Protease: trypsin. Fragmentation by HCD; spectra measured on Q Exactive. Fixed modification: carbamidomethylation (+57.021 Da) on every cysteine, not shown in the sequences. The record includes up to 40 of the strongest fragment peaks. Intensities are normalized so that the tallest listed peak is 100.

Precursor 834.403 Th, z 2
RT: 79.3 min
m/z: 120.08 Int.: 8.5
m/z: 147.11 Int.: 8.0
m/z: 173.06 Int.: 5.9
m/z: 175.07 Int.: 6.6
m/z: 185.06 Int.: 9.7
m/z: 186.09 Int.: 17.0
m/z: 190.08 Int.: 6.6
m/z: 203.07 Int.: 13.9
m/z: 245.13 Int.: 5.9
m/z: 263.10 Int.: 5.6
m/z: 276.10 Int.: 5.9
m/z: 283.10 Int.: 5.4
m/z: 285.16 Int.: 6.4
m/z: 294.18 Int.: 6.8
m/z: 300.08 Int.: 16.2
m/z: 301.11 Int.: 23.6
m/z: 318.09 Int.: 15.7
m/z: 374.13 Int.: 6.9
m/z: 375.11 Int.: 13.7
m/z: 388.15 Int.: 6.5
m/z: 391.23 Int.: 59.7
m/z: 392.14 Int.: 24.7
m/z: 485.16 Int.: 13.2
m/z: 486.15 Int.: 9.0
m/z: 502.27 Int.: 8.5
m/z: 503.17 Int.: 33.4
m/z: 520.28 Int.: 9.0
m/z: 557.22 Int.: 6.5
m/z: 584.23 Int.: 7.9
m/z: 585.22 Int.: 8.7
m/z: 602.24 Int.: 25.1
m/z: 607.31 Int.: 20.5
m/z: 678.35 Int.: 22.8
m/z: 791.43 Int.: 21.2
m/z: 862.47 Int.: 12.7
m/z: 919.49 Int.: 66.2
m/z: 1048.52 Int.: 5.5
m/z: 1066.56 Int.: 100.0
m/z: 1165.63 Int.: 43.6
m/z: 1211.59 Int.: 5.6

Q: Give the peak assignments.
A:
- y1+ +K, 147.11
- y2+ +F, 294.18
- y3+ +P, 391.23
- y4+ +E, 520.28
- y5+ +S, 607.31
- y6+ +A, 678.35
- y7+ +L, 791.43
- y8+ +A, 862.47
- y9+ +G, 919.49
- y10+ +F, 1066.56
- y11+ +V, 1165.63
- b2+ +DS, 203.07
- b3+ +D, 318.09
- b4+ +G, 375.11
- b5+ +Q, 503.17
- b6+ +V, 602.24
- y4-H2O+, 502.27
- b2-H2O+, 185.06
- b3-H2O+, 300.08
- b5-H2O+, 485.16
- b5-NH3+, 486.15
- b6-H2O+, 584.23
- a2+, 175.07
- int. DG, 173.06
- int. GQ, 186.09
- int. PF, 245.13
- int. GQV, 285.16
- int. DGQ, 301.11
- int. SDGQ, 388.15
- immonium F, 120.08

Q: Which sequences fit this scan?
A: DSDGQVFGALASEPFK
Est. probability: 99%